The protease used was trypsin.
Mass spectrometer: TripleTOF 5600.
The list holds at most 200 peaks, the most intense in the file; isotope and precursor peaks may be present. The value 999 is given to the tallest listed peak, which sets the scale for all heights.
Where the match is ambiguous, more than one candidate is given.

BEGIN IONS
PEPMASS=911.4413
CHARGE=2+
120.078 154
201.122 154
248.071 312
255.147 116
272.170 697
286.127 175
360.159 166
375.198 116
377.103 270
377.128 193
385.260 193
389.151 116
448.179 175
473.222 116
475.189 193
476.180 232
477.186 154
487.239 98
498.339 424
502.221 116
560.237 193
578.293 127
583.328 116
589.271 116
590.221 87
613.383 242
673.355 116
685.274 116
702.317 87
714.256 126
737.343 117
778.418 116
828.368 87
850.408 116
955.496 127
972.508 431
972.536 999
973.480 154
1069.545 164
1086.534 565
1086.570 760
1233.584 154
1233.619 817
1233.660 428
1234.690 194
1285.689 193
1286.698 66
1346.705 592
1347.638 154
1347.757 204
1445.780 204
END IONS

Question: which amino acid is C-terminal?
Residue: arginine (R).

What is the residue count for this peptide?
It contains 15 residues.

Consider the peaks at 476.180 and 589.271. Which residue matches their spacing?
A gap of 113.091 fits leucine or isoleucine (L/I), residue mass 113.084.

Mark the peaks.
immonium F at 120.078 | b_2+ at 248.071 | y_2-NH3+ at 255.147 | y_2+ at 272.170 | y_3+ at 385.260 | int. C[+57.0215]EV at 389.151 | b_4+ at 476.180 | b_4+ isotope at 477.186 | y_4+ at 498.339 | b_5+ at 589.271 | y_8-NH3+ at 955.496 | y_8+ at 972.508 | y_9-NH3+ at 1069.545 | y_9+ at 1086.570 | y_10+ at 1233.619 | y_11+ at 1346.705 | y_12+ at 1445.780

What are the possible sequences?
SC[+57.0215]EVLFNPFDDIIPR
Assignment confidence: 99%
Other candidates: none close